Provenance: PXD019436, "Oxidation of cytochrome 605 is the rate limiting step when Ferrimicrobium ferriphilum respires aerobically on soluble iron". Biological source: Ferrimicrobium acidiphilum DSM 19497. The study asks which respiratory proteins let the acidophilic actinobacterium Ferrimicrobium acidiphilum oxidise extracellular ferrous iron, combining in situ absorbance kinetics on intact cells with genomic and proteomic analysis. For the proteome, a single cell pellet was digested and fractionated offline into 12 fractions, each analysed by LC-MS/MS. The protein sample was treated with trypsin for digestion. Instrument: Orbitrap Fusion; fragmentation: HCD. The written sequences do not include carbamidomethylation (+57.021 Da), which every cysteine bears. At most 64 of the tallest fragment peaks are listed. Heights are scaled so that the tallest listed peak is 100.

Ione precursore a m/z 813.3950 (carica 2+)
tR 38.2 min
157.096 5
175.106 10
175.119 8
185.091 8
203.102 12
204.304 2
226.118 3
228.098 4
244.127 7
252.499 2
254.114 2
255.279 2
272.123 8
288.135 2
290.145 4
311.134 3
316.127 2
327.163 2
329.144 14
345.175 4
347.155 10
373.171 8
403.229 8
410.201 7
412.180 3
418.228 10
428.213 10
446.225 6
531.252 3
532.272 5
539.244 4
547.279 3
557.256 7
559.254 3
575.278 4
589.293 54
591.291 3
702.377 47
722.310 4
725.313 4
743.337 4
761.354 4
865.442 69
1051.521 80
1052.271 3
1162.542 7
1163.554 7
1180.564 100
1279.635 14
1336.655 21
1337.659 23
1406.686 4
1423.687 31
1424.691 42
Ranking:
- TTSGVEWYLGEIDR 99%
Modifications: none
Chemical formula: C72H108N18O25
Bond coverage: 11 of 13
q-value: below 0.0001
From protein: 4-(Hydroxymethyl)benzenesulfonate dehydrogenase TsaD1 (tsaD1, A0A0D8FVS9)
Location: 128-141
Taxon: Ferrimicrobium acidiphilum
Neutral mass: 1624.775 Da
Residues the ladder does not order: S3-G4
Peak identities: 175.119 y1+; 290.145 y2+; 403.229 y3+; 532.272 y4+; 589.293 y5+; 702.377 y6+; 865.442 y7+; 1051.521 y8+; 1180.564 y9+; 1279.635 y10+; 1423.687 y12+; 203.102 b2+; 347.155 b4+; 446.225 b5+; 761.354 b7+; 1336.655 b12+; 1162.542 y9-H2O+; 1163.554 y9-NH3+; 185.091 b2-H2O+; 272.123 b3-H2O+; 329.144 b4-H2O+; 428.213 b5-H2O+; 557.256 b6-H2O+; 743.337 b7-H2O+; 175.106 a2+; 418.228 a5+; 157.096 internal GV; 226.118 internal SGV-H2O; 244.127 internal SGV; 288.135 internal EW-CO; 316.127 internal EW; 345.175 internal TSGV; 373.171 internal SGVE; 1337.659 b12+ M+1; 1424.691 y12+ M+1